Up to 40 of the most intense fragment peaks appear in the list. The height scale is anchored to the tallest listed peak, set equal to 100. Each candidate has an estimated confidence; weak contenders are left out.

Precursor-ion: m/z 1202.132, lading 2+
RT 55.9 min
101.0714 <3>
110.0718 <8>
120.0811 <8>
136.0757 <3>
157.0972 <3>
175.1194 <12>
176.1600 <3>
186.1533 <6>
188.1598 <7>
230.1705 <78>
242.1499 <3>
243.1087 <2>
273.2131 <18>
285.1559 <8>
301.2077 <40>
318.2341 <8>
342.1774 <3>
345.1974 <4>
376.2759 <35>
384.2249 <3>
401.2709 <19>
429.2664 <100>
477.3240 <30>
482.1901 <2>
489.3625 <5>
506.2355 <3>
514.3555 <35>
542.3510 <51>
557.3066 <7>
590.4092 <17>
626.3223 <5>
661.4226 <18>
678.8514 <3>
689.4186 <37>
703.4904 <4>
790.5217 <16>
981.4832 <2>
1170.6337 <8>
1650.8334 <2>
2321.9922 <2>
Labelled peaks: {"376.2759": "y(1) +K[TMT6plex]", "477.3240": "y(2) +T", "590.4092": "y(3) +I", "703.4904": "y(4) +L", "790.5217": "y(5) +S", "301.2077": "b(1) +[TMT6plex]-A", "429.2664": "b(2) +Q", "542.3510": "b(3) +I", "689.4186": "b(4) +F", "273.2131": "a(1)", "401.2709": "a(2)", "514.3555": "a(3)", "661.4226": "a(4)", "242.1499": "int. QI", "101.0714": "immonium Q", "120.0811": "immonium F", "136.0757": "immonium Y", "230.1705": "cleaved tag"}
Putative peptide: [TMT6plex]-AQIFPM[Oxidation]ADDYTDSLITK[TMT6plex] (99%)
Modified residues: a TMT 6/10/11-plex tag on the N-terminus, oxidation on M6 and a TMT 6/10/11-plex tag on K17 | Elemental formula: C102[13C]8H173N21[15N]2O34S | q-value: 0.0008 | Order not shown by the fragments: P5-D12

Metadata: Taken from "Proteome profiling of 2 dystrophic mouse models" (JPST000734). Organism(s): Mus musculus. Sample details: strain: C57BL/6 background; material: tibialis anterior muscle; health: mixed: healthy and Duchenne muscular dystrophy models; multiplexed genotypes: wild type, mdx, mdx52 (3 mice each); fraction: IEF fraction 14. Digestion of the proteins employed trypsin. Precursors were fragmented using HCD; instrument: Q Exactive.